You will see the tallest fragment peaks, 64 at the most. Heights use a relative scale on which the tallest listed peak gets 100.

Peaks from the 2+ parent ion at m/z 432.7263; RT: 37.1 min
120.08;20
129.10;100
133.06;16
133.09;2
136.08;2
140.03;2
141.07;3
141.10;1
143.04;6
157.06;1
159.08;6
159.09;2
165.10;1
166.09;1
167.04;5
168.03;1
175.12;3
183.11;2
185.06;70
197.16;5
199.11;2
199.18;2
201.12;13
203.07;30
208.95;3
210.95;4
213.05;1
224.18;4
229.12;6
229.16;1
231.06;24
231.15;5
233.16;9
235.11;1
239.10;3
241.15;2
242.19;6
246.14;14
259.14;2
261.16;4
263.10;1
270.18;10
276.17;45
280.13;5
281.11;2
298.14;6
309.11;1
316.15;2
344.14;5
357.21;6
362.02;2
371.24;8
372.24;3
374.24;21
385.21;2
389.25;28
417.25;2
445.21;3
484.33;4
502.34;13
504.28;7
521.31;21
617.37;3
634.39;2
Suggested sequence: DDLFKIN
Probability correct: 0.98
Other candidates: nothing close
Mass error: -1.0 ppm | Matched intensity: 38% | Bonds covered: 5 of 6 | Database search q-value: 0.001 | Specificity: one end was not made by the enzyme | Order taken from the database: none
Identified fragments: imm(F) (120.08); y1 (133.06); a2 (203.07); b2-H2O (213.05); y2-NH3 (229.12); b2 (231.06); y2 (246.14); y4 2+ (261.16); a3 (316.15); b3 (344.14); y3-NH3 (357.21); y3 (374.24); int LFK (389.25); int LFKI (502.34); y4-NH3 (504.28); y4 (521.31); y5-NH3 (617.37); y5 (634.39)

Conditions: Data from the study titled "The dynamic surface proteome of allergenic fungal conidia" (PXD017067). The study profiles surface-exposed and secreted proteins of allergenic fungal conidia by trypsin shaving, comparing the Aspergillus fumigatus surface proteome across growth temperatures and germination stages, and extends the comparison to Alternaria alternata, Penicillium rubens and Cladosporium herbarum. Sample details: organism: Alternaria alternata; material: resting conidia. The proteins underwent trypsin digestion. Instrument: Q Exactive.